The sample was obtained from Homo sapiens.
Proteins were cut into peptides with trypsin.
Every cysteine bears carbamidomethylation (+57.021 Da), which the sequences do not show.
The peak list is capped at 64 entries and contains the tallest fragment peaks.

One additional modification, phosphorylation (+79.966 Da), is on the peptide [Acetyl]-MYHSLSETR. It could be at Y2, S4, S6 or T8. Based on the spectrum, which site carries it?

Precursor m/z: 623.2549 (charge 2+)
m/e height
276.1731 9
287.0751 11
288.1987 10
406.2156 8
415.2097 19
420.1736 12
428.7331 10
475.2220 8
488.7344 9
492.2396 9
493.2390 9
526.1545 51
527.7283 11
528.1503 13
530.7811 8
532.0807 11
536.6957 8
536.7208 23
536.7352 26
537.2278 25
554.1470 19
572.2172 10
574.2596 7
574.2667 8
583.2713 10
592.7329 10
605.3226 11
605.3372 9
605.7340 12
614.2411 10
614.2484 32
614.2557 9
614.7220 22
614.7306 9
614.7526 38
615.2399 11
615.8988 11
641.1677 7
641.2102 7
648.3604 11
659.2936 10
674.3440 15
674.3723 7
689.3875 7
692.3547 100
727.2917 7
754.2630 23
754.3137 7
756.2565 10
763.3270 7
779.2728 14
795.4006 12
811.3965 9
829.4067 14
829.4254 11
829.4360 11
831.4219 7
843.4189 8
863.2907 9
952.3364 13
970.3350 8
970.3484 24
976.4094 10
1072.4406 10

y7++ at 415.2097, b3 at 554.1470 and y6 at 692.3547 can be explained by Y2 but not by S4. With the modification on Y2 there is a fit to y7++ at 415.2097, y6 at 692.3547 and b5 at 754.2630; with it on S6 there is not. Localization to Y2 is in line with y7++ at 415.2097, y6 at 692.3547 and b5 at 754.2630; localization to T8 is not. Modification site Y2, peptide [Acetyl]-MY[Phospho]HSLSETR.

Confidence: very high
Ion assignments:
492.2396 y4
605.3226 y5
692.3547 y6
415.2097 y7++
1072.4406 y8
536.7208 y8++
554.1470 b3
754.2630 b5
970.3350 b7
674.3440 y6-H2O
811.3965 y7-H2O
526.1545 a3
574.2667 parent-H3PO4++
614.2484 parent-H2O++
614.7306 parent-NH3++